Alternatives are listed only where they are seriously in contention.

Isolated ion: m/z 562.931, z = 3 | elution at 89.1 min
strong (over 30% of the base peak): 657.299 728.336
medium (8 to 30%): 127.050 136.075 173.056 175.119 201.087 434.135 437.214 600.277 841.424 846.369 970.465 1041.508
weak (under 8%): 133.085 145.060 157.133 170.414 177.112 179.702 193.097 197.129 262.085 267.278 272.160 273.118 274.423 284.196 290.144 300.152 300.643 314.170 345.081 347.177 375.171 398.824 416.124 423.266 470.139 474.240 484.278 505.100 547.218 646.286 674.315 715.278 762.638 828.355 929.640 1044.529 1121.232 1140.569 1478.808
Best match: GDCSAIVAEIAGYFDR
Conf.: confident
Molecular formula: C73H111N19O25S; Matched intensity: 83%; From protein: C-phycocyanin beta subunit (cpcB, Q54714); Neutral mass: 1685.771 Da; Stretches of unproven order: G1-D2, C3-A5
Assignments:
657.299,y5+
728.336,y6+
437.214,y3+
175.119,y1+
173.056,b2+
600.277,y4+
841.424,y7+
1041.508,y9+
434.135,b5+
970.465,y8+
136.075,immonium Y
846.369,b9+
201.087,internal-AE
145.060,a2+
547.218,b6+
646.286,b7+
828.355,b9-H2O+
1140.569,y10+
314.170,internal-AEI
375.171,internal-CSAI
416.124,b5-H2O+
300.643,y4++
273.118,y2-NH3+
290.144,y2+
284.196,internal-AIV
272.160,internal-SAI
262.085,internal-CSA

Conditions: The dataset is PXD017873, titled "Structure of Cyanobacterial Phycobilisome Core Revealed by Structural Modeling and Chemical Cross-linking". Material from Synechocystis sp. PCC 6803 substr. GT-S was analysed. The study aims to model the structure of the cyanobacterial phycobilisome core and its coupling to the photosystems. Isolated phycobilisome core preparations were cross-linked with an isotope-coded cross-linker, and the cross-links were identified by mass spectrometry. The cross-link restraints were combined with homology modeling. Conditions of this sample: treatment: BS3 chemical cross-linking. Proteins were digested with trypsin. Tandem mass spectra were obtained on Q Exactive HF.